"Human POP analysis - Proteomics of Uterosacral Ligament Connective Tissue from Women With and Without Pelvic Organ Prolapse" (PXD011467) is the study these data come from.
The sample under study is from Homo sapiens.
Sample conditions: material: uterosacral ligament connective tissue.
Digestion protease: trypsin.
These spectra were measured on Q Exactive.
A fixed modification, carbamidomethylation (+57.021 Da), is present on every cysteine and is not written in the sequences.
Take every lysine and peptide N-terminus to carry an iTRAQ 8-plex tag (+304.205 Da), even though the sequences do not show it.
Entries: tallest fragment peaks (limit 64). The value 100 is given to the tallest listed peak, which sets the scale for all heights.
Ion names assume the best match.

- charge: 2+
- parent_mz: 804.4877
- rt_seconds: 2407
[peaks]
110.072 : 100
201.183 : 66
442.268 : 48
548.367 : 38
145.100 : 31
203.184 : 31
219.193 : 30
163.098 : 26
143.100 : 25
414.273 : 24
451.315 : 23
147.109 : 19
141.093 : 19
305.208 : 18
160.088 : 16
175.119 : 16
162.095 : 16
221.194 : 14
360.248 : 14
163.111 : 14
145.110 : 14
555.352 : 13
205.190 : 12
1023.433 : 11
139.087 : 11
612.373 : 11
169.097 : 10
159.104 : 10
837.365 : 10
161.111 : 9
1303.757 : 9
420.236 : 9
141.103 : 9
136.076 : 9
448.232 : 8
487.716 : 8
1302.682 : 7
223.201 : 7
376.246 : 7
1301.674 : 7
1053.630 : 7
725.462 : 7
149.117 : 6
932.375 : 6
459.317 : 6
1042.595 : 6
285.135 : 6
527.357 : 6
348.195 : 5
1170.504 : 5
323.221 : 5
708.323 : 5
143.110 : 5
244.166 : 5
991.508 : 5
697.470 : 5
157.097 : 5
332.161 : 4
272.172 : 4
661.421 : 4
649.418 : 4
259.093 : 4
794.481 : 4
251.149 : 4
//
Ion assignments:
451.32 → y1+ +K
548.37 → y2+ +P
649.42 → y3+ +T
1053.63 → y7+
442.27 → b1+ +H
555.35 → b2+ +I
612.37 → b3+ +G
725.46 → b4+ +I
794.48 → b5-H2O+
1042.60 → b7-H2O+
414.27 → a1+
527.36 → a2+
110.07 → imm. H
305.21 → tag ion
Best hit: HIGISFTPK [99%]
Modified residues: only the fixed ones
Matched intensity: 34%
Backbone bonds with an ion: 7 of 8
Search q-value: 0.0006
Source protein: Filamin-C (FLNC, Q14315)
Location: 2000-2008
Taxon: Homo sapiens
Precursor neutral mass: 1606.961 Da
Order not shown by the fragments: S5-F6